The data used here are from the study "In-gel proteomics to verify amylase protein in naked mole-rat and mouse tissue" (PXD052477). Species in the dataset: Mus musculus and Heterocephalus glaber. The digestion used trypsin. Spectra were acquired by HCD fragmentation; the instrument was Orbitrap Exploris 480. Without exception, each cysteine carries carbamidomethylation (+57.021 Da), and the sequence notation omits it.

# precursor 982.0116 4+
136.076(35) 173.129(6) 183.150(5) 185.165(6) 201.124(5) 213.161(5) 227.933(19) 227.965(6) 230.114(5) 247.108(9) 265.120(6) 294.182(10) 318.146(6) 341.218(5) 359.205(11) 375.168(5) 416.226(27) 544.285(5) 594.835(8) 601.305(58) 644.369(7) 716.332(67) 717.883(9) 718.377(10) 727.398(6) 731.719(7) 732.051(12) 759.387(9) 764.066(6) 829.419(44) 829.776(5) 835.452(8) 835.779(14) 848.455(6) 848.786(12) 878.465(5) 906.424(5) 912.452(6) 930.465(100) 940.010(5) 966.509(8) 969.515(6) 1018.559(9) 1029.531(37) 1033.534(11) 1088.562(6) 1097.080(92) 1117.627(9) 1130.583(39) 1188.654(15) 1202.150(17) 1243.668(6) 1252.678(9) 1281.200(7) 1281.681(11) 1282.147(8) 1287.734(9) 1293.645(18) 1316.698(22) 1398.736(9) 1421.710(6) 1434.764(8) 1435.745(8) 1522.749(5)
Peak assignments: y9 at 930.465, b20^2+ at 1097.080, y7 at 716.332, y6 at 601.305, y8 at 829.419, y11 at 1130.583, y10 at 1029.531, imm Y at 136.076, y4 at 416.226, b25^2+ at 1316.698, y12 at 1293.645, b22^2+ at 1202.150, b11 at 1188.654, b20^3+ M+1 at 732.051, y3 at 359.205, b10 at 1117.627, b23^2+ at 1252.678, b9 at 1018.559, b12 at 1287.734, YT-H2O internal at 247.108, b13^2+ at 717.883, b13 at 1434.764, b23^3+ at 835.452, b11^2+ at 594.835, b20^3+ at 731.719, b12^2+ at 644.369, b20-NH3^2+ at 1088.562, YT internal at 265.120, y14 at 1421.710, y9-H2O at 912.452, AVM[Oxidation] internal at 318.146, b7 at 727.398, TV-CO internal at 173.129, b21^3+ at 764.066, b23-H2O^2+ at 1243.668, a2 at 185.165, b3 at 341.218, y15 at 1522.749, y5 at 544.285, TGA internal at 230.114, TV internal at 201.124, b17^2+ at 940.010, b2 at 213.161
Assignment: VLQESGLKYVAVM[Oxidation]PPHIGEQPLTGAYTVTLDGQGPSR
Estimated probability: 99%
PTMs: oxidation on M13 | Molecular formula: C174H278N46O55S | Monoisotopic mass: 3924.0091 Da | Precursor error: +2.1 ppm | Matched intensity: 81% | Backbone bonds with an ion: 23 of 36 | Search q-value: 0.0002 | Neutral mass: 3924.017 Da